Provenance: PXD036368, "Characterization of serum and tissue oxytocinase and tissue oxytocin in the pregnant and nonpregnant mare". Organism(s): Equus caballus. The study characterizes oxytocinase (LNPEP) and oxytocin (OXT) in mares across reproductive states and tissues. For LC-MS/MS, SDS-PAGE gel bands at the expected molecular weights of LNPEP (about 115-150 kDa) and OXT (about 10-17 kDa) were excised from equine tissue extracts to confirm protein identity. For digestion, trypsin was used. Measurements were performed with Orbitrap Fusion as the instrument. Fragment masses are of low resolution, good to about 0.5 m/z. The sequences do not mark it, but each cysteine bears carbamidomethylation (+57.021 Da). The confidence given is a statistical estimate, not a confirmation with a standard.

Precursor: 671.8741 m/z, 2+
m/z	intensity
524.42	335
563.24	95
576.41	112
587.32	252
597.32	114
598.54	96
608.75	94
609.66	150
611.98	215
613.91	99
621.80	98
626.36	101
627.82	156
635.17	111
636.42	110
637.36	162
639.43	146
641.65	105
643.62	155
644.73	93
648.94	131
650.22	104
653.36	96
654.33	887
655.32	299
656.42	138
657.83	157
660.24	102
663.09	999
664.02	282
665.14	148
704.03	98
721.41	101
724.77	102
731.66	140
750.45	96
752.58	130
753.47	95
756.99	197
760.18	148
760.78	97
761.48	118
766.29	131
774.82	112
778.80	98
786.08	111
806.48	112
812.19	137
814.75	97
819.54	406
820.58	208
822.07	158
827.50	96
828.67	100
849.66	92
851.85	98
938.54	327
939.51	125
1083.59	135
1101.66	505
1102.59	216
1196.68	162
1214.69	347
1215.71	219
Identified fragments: precursor-H2O++ 663.09; y8 1101.66; b6 819.54; y9 1214.69; y4 524.42; y7 938.54; y9 isotope 1215.71; y8 isotope 1102.59; b6 isotope 820.58; b9 1196.68; y5 639.43; b8 1083.59; y6 752.58; y7 isotope 939.51
Match: KLYWLDTYLK
Chance of being right: 99%
Mods: none
Calculated mass: 1341.7333 Da
Matched intensity: 37%
Backbone bonds with an ion: 8 of 9
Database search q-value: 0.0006
From protein: Low-density lipoprotein receptor-related protein 2 (LRP2, F6ZGI6)
Taxon: Equus caballus
Order not shown by the fragments: T7-Y8